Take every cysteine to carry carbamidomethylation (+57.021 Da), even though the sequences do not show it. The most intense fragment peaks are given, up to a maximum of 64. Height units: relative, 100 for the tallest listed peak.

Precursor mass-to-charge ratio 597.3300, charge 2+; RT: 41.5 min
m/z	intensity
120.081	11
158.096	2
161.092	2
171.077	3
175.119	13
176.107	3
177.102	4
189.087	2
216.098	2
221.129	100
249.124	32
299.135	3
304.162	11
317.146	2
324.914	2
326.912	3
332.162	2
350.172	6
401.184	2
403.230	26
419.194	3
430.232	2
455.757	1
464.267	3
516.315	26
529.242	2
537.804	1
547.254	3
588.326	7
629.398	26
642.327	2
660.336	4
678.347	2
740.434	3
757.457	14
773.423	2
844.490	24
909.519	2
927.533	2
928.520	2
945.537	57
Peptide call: TFTSQLIVER (prob. 99%)
Modifications: none; Molecular formula: C53H88N14O17; Monoisotopic mass: 1192.6452 Da; Mass error: +0.2 ppm; Matched intensity: 94%; Bonds covered: 8 of 9; From protein: Synaptobrevin homolog YKT6 (YKT6, O15498); Protein's organism: Homo sapiens; Neutral mass: 1192.645 Da; Stretches of unproven order: T1-F2
Assignments: 120.081 [immonium F] | 161.092 [internal TS-CO] | 171.077 [internal TS-H2O] | 175.119 [y1] | 189.087 [internal TS] | 216.098 [internal SQ] | 221.129 [a2] | 249.124 [b2] | 299.135 [internal TSQ-H2O] | 304.162 [y2] | 317.146 [internal TSQ] | 332.162 [b3-H2O] | 350.172 [b3] | 403.230 [y3] | 419.194 [b4-H2O] | 430.232 [internal TSQL] | 464.267 [y8-H2O²⁺] | 516.315 [y4] | 537.804 [y9-H2O²⁺] | 547.254 [b5-H2O] | 588.326 [parent-H2O²⁺] | 629.398 [y5] | 660.336 [b6-H2O] | 678.347 [b6] | 740.434 [y6-NH3] | 757.457 [y6] | 773.423 [b7-H2O] | 844.490 [y7] | 927.533 [y8-H2O] | 945.537 [y8]

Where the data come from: Material from Homo sapiens was analysed. Fragmentation type: HCD.